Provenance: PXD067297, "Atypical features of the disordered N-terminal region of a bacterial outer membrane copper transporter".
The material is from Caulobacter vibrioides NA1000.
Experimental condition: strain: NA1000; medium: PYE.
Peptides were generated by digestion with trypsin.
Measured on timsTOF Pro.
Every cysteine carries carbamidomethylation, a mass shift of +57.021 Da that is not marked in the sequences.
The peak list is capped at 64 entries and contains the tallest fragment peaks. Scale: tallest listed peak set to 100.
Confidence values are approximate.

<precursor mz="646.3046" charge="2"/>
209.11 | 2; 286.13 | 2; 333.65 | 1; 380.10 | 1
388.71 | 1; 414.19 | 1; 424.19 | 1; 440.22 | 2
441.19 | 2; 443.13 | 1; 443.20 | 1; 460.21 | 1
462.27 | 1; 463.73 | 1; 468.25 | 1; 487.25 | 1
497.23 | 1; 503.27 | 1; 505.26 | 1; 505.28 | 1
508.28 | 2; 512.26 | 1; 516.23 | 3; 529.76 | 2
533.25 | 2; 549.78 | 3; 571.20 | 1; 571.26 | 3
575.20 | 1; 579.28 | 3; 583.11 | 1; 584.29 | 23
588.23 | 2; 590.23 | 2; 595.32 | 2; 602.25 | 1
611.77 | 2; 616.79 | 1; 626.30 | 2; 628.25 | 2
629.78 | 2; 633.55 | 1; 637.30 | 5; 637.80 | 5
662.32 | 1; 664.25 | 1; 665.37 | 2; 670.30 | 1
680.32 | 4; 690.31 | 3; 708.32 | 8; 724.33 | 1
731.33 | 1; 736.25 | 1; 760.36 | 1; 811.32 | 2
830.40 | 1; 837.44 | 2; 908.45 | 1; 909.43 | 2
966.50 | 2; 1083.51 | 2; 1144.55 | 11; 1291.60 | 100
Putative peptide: HATNFHPPELE - 98%
PTMs: none
Formula: C58H82N16O18
Monoisotopic mass: 1290.5993 Da
Share of listed intensity explained: 71%
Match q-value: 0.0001
Peptide ends: one end was not made by the enzyme
Assignments: 1291.60 = precursor, 584.29 = y5, 1144.55 = b10, 708.32 = b6, 637.80 = precursor-NH3 2+, 637.30 = precursor-H2O 2+, 680.32 = a6, 516.23 = b9 2+, 571.26 = b5, 690.31 = b6-H2O, 1083.51 = y9, 209.11 = b2, 286.13 = b5 2+, 533.25 = y9-H2O 2+, 443.20 = b8-NH3 2+, 424.19 = b4